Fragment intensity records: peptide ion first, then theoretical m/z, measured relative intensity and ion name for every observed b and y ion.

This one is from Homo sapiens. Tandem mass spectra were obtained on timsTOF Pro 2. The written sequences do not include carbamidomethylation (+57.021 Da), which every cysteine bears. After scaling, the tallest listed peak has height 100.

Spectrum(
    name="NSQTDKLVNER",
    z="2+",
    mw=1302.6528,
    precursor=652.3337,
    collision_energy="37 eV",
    peak_mz=np.array([431.188, 974.527, 758.452, 330.141, 787.394, 517.273, 418.204, 630.357, 1102.585, 1189.617, 873.479, 1129.548, 1000.506, 886.463, 674.310, 546.215]),
    int=np.array([100, 86, 74, 69, 65, 60, 59, 57, 49, 43, 42, 34, 26, 17, 16, 9]),
    ion=["b4", "y8", "y6", "b3", "b7", "y4", "y3", "y5", "y9", "y10", "y7", "b10", "b9", "b8", "b6", "b5"]
)

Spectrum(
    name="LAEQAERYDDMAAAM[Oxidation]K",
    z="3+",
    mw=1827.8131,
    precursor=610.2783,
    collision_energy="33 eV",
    peak_mz=np.array([822.853, 538.754, 594.263, 841.861, 694.303, 658.784, 596.267, 732.825, 858.372, 436.222, 798.410, 758.332, 638.300, 314.171, 753.327, 1191.528, 868.354, 1322.568]),
    int=np.array([100, 89, 75, 68, 62, 61, 60, 59, 50, 50, 48, 44, 42, 40, 38, 34, 7, 6]),
    ion=["y14^2+", "b9^2+", "y10^2+", "b15^2+", "y12^2+", "y11^2+", "b10^2+", "b13^2+", "y15^2+", "y4", "b7", "y13^2+", "y6", "b3", "y7", "b10", "y8", "b11"]
)

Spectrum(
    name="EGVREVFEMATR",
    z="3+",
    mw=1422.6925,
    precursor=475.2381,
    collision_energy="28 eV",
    peak_mz=np.array([607.287, 647.832, 817.420, 619.322, 571.283, 276.167, 347.204, 670.352, 754.355, 478.244, 946.463]),
    int=np.array([100, 55, 55, 54, 47, 45, 43, 35, 32, 31, 24]),
    ion=["y5", "y11^2+", "b7", "y10^2+", "b5", "y2", "y3", "b6", "y6", "y4", "b8"]
)

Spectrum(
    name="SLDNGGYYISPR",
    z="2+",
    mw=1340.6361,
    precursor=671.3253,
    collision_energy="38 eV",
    peak_mz=np.array([870.363, 912.457, 472.288, 983.447, 201.123, 855.436, 316.150, 635.351, 359.204, 1141.527, 798.414, 487.215, 1026.500]),
    int=np.array([100, 89, 79, 57, 54, 54, 52, 49, 45, 40, 34, 32, 32]),
    ion=["b8", "y8", "y4", "b9", "b2", "y7", "b3", "y5", "y3", "y10", "y6", "b5", "y9"]
)